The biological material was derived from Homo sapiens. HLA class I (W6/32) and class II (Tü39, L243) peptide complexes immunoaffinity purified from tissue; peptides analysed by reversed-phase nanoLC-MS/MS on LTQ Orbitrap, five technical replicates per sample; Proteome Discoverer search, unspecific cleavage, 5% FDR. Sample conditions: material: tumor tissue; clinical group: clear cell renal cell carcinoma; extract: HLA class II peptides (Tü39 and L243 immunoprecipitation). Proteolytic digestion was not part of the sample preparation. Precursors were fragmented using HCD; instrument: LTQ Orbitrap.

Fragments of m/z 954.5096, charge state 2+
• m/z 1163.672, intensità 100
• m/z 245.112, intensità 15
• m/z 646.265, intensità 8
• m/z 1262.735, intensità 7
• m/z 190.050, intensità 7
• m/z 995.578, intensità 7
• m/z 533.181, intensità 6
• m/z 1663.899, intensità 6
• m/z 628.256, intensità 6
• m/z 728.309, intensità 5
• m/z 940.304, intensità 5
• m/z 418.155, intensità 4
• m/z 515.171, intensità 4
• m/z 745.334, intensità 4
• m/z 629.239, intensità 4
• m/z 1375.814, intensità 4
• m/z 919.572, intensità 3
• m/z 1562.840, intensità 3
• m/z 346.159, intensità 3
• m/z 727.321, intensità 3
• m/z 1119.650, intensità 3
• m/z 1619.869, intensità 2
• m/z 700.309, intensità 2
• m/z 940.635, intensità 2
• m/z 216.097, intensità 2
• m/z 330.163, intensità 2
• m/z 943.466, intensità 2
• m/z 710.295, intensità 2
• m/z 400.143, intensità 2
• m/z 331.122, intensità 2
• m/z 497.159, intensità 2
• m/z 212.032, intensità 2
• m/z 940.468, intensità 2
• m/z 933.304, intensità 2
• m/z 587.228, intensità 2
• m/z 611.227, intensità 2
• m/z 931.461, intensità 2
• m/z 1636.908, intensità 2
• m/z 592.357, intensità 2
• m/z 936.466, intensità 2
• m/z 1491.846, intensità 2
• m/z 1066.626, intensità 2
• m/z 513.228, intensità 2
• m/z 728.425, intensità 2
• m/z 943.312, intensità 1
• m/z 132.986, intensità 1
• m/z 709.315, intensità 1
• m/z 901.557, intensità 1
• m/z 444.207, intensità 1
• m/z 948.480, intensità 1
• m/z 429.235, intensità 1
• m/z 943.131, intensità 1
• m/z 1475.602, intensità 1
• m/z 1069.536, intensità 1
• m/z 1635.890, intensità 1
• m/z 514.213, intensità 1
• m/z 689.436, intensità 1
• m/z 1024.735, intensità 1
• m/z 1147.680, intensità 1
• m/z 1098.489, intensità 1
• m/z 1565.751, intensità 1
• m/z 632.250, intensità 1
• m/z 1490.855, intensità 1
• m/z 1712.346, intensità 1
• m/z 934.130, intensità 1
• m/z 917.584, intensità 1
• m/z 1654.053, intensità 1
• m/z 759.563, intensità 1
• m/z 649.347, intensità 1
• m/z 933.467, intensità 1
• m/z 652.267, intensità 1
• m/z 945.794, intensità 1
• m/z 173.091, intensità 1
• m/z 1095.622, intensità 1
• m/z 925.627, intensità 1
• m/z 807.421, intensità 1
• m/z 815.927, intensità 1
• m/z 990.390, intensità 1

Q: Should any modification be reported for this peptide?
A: None.

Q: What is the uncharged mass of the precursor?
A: (m/z − 1.00728) × 2 = 1907.005 Da.

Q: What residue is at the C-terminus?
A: Glutamate [E].

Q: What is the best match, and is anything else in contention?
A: DSNTDLVPAPAVRILTPE, 0.99

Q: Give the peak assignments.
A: 216.097: int NT, 245.112: y2, 330.163: int TDL, 331.122: int NTD, 346.159: y3, 400.143: b4-H2O, 418.155: b4, 429.235: int TDLV, 444.207: int NTDL, 515.171: b5-H2O, 533.181: b5, 592.357: int PAPAVR, 628.256: b6-H2O, 629.239: b6-NH3, 646.265: b6, 727.321: b7-H2O, 728.309: b7-NH3, 728.425: y6, 745.334: b7, 995.578: y9, 1066.626: y10, 1163.672: y11, 1262.735: y12, 1375.814: y13, 1490.855: y14, 1491.846: y14 13C, 1562.840: b15, 1635.890: a16, 1636.908: a16 13C, 1663.899: b16

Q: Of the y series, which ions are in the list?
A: y2, y3, y6, y9, y10, y11, y12, y13 and y14.

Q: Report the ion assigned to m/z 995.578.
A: The annotation at m/z 995.578 is y9, which stands for the last 9 residues (PAVRILTPE), charge 1+.

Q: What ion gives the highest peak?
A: m/z 1163.672, ion y11, the last 11 residues (PAPAVRILTPE), charge 1+.

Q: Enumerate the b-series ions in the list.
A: b4, b5, b6, b7, b15 and b16.